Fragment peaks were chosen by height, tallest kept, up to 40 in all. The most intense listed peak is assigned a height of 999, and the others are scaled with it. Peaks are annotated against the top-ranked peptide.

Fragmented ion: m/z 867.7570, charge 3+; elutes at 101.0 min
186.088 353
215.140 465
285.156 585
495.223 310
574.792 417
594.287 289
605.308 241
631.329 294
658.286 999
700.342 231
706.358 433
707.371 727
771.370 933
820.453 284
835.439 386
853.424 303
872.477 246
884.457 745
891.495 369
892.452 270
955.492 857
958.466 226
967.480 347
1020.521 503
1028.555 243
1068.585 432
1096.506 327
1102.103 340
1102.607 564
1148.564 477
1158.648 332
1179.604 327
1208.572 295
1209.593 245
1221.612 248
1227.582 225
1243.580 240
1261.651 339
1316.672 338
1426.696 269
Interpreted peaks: y5 605.308; y6 +T 706.358; y7 +F 853.424; y8 +N 967.480; y9 +E 1096.506; y10 +F 1243.580; b8 958.466; b10-H2O 1227.582; a2 215.140
Suggested sequence: EIYTSNHIWTLFENFTLDMAR (prob. 90%)
Elemental formula: C119H173N29O35S
Precursor error: +4.7 ppm
Organism: Homo sapiens
Measured neutral mass: 2600.249 Da
Order not fixed by the main ion series: E1-I8, W9-L11, L17-R21

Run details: Origin (species): Homo sapiens. The enzyme used for digestion was trypsin. Instrument: Q Exactive HF; fragmentation: HCD.